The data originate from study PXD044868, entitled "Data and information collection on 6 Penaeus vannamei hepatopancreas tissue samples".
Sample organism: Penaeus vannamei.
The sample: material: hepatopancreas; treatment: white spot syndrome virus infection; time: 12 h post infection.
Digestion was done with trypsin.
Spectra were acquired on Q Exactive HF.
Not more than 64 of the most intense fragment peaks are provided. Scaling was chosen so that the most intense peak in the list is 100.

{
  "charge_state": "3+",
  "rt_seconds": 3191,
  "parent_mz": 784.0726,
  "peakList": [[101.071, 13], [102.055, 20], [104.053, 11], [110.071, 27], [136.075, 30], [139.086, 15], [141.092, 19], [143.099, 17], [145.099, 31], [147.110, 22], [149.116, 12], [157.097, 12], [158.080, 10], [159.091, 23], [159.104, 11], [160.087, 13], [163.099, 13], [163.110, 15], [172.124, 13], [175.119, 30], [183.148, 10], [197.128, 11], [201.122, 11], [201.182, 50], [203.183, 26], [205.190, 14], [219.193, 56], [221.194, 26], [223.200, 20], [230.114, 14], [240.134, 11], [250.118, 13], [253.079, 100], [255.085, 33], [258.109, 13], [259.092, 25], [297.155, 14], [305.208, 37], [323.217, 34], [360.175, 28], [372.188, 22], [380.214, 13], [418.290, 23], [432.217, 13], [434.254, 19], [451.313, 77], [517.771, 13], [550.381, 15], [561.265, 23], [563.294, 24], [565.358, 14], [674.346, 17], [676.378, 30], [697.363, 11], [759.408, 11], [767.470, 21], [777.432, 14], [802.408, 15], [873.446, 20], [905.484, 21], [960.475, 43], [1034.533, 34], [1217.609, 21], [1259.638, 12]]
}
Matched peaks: 175.119 = y1, 432.217 = y3, 561.265 = y4, 674.346 = y5, 802.408 = y6, 873.446 = y7, 960.475 = y8, 1217.609 = y11, 434.254 = b1, 563.294 = b2, 676.378 = b3, 777.432 = b4, 905.484 = b5, 1034.533 = b6, 759.408 = b4-H2O, 1259.638 = b9-H2O, 101.071 = Q immonium, 102.055 = E immonium
Assignment: (itraq8)-EELTQEVGSLSAQLEQER 99%
PTMs: an iTRAQ 8-plex tag on the N-terminus
Elemental formula: C91[13C]7H164N27[15N]O38
Calculated monoisotopic mass: 2349.1967 Da
Share of listed intensity explained: 27%
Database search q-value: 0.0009
Protein match: G kinase-anchoring protein 1 (C7M84_023391, A0A3R7PE73)
Residues: 300-317
Precursor neutral mass: 2349.196 Da
Order not shown by the fragments: G8-L10, Q16-E17